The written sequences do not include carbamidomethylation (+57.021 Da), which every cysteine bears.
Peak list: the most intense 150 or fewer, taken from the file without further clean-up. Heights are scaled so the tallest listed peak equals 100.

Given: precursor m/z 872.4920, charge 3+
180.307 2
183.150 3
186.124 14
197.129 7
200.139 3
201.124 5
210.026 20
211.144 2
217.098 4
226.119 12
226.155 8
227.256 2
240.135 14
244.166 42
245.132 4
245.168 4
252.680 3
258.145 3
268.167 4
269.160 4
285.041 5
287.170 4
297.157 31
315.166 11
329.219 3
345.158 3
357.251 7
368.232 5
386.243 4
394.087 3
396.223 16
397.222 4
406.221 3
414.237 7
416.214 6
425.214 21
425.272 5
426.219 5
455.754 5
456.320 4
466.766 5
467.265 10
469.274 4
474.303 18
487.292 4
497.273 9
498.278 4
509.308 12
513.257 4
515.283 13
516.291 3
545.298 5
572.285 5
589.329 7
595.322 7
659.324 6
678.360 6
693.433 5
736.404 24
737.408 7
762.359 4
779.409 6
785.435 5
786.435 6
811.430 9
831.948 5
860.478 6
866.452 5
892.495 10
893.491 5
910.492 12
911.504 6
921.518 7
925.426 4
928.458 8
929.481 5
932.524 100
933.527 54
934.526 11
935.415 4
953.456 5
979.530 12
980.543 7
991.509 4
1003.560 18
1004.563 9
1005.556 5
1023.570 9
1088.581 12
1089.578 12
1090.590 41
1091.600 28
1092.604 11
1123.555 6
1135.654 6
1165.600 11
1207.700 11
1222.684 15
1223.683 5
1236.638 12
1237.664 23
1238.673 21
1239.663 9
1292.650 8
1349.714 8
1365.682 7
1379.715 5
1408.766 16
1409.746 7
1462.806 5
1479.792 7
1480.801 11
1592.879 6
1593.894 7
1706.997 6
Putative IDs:
1. GKEVTPAQVILAWSTLDNHVVIPK, 0.99
Formula: C120H195N31O34
Calculated mass: 2614.4483 Da
Error: +2.3 ppm
Bond coverage: 15 of 23
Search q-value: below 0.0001
Protein: NADP-dependent oxidoreductase domain-containing protein (FUG_LOCUS416613, A0A4U9FBU3)
Protein's organism: Gibberella zeae
Precursor neutral mass: 2614.454 Da
Stretches of unproven order: G1-K2, P6-Q8, T15-L16, D17-V20, P23-K24
Matched peaks:
ion	m/z
b2	186.124
y2-H2O	226.155
y2	244.166
y2+i	245.168
b5^2	258.145
a3	287.170
b3-H2O	297.157
b3	315.166
internal AWS	345.158
y3	357.251
a4	386.243
b4-H2O	396.223
b8^2	406.221
b4	414.237
b9^2	455.754
y4	456.320
a5	487.292
b5-H2O	497.273
b5-H2O+i	498.278
internal PAQVI	509.308
b5	515.283
b5+i	516.291
b8	811.430
b9-H2O	892.495
b9-H2O+i	893.491
b9	910.492
b9+i	911.504
y8	921.518
b10	1023.570
y10	1135.654
b12	1207.700
y11	1222.684
y11+i	1223.683
y12	1408.766
b14-H2O	1462.806
y13	1479.792
b14	1480.801
y14	1592.879
y14+i	1593.894

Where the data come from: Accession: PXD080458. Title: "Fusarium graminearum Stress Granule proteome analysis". Organism(s): Fusarium graminearum. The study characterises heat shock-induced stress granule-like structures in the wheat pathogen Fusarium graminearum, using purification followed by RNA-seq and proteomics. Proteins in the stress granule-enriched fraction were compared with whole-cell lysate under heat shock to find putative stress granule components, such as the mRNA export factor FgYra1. Sample conditions: extract: stress granule-enriched fraction. Digestion was done with trypsin. Spectrometer: Q Exactive.